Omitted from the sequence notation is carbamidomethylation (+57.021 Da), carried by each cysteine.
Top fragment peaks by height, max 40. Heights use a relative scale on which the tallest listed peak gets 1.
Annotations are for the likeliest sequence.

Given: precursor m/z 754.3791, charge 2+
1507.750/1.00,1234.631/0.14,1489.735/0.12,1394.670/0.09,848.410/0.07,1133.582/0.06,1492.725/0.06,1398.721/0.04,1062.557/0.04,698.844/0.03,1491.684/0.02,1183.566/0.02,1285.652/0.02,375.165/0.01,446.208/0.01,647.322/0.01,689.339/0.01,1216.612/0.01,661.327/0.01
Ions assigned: {"b3": 375.165, "b4": 446.208, "y7": 848.410, "y8": 1062.557, "y9": 1133.582, "y10-H2O": 1216.612, "y10": 1234.631, "y11": 1394.670, "precursor": 1507.750}
Peptide call: ICTAK[hydroxyisobutyryl]TEWLDGK
ID confidence: 40%

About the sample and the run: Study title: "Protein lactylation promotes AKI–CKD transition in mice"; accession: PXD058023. The sample is from Mus musculus. Sample conditions: material: kidney. For digestion, trypsin was used. Spectra were acquired on timsTOF Pro. The peak lists were processed by MaxQuant, which moves fragments of known charge to their 1+ m/z.